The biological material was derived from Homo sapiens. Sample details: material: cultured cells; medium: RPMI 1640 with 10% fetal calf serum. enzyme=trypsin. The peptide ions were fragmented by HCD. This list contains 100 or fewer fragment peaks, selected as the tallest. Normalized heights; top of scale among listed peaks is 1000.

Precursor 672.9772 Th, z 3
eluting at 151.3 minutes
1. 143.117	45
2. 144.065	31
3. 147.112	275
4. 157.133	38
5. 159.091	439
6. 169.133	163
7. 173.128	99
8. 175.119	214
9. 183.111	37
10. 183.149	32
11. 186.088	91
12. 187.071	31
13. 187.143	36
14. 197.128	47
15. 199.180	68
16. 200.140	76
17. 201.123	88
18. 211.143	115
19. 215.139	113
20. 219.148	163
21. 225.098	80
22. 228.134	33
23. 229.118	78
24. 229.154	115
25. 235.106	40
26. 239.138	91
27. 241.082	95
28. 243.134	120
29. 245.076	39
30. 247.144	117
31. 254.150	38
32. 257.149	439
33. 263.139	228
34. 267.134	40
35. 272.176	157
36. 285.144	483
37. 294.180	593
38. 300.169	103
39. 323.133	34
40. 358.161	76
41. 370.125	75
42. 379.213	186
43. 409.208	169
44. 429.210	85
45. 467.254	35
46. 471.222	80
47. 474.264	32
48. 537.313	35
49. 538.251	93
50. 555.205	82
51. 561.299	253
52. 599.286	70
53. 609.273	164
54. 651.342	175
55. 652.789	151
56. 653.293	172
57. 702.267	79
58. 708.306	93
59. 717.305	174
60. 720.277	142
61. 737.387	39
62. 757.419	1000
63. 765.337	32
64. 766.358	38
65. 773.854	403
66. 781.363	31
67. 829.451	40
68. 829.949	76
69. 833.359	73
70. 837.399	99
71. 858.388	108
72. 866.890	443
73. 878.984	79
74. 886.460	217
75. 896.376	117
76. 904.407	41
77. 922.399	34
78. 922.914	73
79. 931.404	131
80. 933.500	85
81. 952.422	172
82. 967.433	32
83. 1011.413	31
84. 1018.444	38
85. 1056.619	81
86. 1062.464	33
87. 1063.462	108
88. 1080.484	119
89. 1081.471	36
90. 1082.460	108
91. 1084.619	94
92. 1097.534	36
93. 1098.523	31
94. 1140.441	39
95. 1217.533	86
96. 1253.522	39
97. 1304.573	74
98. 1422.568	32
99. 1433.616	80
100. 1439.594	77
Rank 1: (ac)-IEWLESHQDADIEDFK [very strong]
Modified residues: acetylation on the N-terminus; Elemental formula: C90H129N21O32; Calculated monoisotopic mass: 2015.9113 Da; Organism: Homo sapiens; Observed mass: 2015.910 Da; Order not shown by the fragments: D11-I12
Identified fragments: 147.11: y1, 294.18: y2, 409.21: y3, 538.25: y4, 766.36: y6, 837.40: y7, 952.42: y8, 1080.48: y9, 1217.53: y10, 609.27: y10^2+, 1304.57: y11, 652.79: y11^2+, 1433.62: y12, 717.31: y12^2+, 773.85: y13^2+, 866.89: y14^2+, 931.40: y15^2+, 285.14: b2, 471.22: b3, 1062.46: y9-H2O, 1063.46: y9-NH3, 708.31: y12-H2O^2+, 765.34: y13-NH3^2+, 858.39: y14-NH3^2+, 922.40: y15-H2O^2+, 267.13: b2-H2O, 257.15: a2, 187.07: internal DA, 201.12: internal DI-CO, 215.14: internal LE-CO, 225.10: internal SH, 229.12: internal DI, 243.13: internal LE, 245.08: internal ED, 272.18: internal WL-CO, 300.17: internal WL, 358.16: internal DIE, 429.21: internal EWL, 159.09: imm W, 653.29: y11^2+ isotope